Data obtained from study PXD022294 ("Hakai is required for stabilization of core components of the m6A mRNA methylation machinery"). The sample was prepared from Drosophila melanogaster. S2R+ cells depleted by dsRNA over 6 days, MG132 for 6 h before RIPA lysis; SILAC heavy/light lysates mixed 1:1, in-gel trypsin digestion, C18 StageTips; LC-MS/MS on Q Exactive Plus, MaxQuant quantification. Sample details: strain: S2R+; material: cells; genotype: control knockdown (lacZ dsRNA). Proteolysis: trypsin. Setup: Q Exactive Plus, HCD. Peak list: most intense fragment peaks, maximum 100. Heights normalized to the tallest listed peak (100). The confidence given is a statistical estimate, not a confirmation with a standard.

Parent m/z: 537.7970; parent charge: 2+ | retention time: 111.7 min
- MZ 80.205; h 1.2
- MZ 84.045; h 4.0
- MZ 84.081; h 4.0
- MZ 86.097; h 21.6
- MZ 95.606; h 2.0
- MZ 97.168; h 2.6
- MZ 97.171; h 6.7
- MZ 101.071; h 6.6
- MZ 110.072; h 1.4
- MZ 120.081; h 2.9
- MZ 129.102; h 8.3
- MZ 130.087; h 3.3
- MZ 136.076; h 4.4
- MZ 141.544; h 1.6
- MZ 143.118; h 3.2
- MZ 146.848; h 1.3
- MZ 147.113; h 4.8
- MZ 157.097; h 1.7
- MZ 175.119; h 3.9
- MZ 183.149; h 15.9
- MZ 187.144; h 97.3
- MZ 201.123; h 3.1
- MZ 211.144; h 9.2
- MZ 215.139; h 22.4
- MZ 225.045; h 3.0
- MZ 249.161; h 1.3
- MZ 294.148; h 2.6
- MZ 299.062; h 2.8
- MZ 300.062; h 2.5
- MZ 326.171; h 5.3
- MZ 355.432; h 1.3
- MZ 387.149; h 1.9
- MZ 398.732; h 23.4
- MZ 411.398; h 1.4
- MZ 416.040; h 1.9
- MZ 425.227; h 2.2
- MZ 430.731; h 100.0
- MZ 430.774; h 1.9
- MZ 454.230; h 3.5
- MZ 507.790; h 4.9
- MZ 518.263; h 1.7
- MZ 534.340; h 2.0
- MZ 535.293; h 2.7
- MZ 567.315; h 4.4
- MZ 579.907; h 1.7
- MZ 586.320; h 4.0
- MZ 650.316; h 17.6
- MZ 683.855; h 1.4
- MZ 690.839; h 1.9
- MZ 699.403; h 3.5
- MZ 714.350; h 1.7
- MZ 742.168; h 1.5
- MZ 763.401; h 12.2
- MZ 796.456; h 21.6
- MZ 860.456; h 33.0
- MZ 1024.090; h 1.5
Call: TLPLDQLM(+15.99)K (very high, 99%)
PTMs: oxidation on M8
Error: +0.3 ppm
Share of listed intensity explained: 86%
Cleavages seen: 6 of 8
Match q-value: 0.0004
Assignments:
y7 2+: 430.73
a2: 187.14
y7: 860.46
y7-CH4SO 2+: 398.73
b2: 215.14
y7-CH4SO: 796.46
immonium L/I: 86.10
y5: 650.32
int LP-CO: 183.15
y6: 763.40
int LP: 211.14
y1-H2O: 129.10
immonium Q: 101.07
int PLD: 326.17
y1: 147.11
int PLDQL: 567.32
y5-CH4SO: 586.32
immonium K-NH3: 84.08
immonium Q-NH3: 84.05
y6-CH4SO: 699.40
int PLDQ: 454.23
y1-NH3: 130.09
y4: 535.29
y2: 294.15
int PLDQLM(+15.99): 714.35
y4-NH3: 518.26